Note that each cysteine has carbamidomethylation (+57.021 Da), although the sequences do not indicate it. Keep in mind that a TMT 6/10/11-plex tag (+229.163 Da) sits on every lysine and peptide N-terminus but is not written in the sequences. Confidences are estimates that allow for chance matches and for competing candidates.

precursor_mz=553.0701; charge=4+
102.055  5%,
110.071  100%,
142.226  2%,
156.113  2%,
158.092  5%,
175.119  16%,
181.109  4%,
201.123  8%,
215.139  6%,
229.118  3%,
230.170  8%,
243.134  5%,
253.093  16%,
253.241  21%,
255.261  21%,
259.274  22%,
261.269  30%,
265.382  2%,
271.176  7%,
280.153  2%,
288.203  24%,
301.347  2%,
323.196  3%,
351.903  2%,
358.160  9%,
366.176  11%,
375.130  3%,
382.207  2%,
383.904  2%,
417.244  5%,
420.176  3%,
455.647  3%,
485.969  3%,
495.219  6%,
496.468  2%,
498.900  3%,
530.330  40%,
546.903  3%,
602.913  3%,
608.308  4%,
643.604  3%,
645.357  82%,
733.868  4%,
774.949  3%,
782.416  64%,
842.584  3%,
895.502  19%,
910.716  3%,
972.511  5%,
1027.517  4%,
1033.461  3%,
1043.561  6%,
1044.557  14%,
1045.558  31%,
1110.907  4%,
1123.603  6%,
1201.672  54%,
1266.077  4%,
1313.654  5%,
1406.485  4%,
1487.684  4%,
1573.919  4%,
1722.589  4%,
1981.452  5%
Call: KQELEDILHDLELR
Estimated probability: 99%
Chemical formula: C92[13C]8H167N23[15N]2O30
Error: -0.3 ppm
Bonds covered: 9 of 13
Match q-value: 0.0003
Source protein: Myosin heavy chain (MGAL_10B062845, A0A8B6EPW8)
Position in protein: 442-455
Taxon: Mytilus galloprovincialis
Neutral mass: 2208.251 Da
Order not shown by the fragments: K1-E5
Peak labels: 102.055 is imm. E, 110.071 is imm. H, 158.092 is y1-NH3, 175.119 is y1, 201.123 is internal DI-CO, 215.139 is internal EL-CO, 229.118 is internal DI, 230.170 is intact tag, 243.134 is internal EL, 253.093 is internal HD, 271.176 is y2-NH3, 288.203 is y2, 358.160 is internal LED, 366.176 is internal LHD, 417.244 is y3, 495.219 is internal HDLE, 530.330 is y4, 645.357 is y5, 782.416 is y6, 895.502 is y7, 1123.603 is y9, 1201.672 is b6

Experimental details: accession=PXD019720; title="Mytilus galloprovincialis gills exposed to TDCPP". The sample originates from Mytilus galloprovincialis. Sample details: run type: fraction series; material: gills; mixed conditions: control, solvent control (acetone) and TDCPP 10 µg/L at 7 and 28 days; extract: high pH reversed-phase peptide fraction; fraction: fraction 5. Proteolysis was carried out with trypsin. Measurements were performed with LTQ Orbitrap Elite as the instrument.